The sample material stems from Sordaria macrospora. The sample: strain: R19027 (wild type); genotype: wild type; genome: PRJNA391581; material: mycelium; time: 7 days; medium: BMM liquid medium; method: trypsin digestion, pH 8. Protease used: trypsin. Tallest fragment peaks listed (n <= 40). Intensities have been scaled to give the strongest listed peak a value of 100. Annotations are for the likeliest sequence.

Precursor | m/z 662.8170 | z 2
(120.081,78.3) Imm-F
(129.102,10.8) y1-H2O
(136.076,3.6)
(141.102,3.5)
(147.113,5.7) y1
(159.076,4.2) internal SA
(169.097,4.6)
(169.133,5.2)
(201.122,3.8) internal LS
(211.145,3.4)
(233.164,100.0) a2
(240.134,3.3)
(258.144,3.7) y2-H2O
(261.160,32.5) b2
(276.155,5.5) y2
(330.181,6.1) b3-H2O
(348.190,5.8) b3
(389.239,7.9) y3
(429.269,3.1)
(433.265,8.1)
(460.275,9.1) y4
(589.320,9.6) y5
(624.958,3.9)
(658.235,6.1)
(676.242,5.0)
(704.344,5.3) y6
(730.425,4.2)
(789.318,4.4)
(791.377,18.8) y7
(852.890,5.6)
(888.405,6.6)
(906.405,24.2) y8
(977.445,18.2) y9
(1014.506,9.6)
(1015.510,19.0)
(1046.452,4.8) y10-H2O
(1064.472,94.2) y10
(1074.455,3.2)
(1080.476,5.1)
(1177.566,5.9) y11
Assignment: FLSADSN[Deamidated]EALEK, 99%
PTMs: deamidation on N7
Formula: C57H89N13O23
Mass error: +0.0 ppm
Matched intensity: 81%
Backbone bonds with an ion: 11 of 11
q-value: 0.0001
Protein's organism: Sordaria macrospora
Observed mass: 1323.619 Da
Stretches of unproven order: none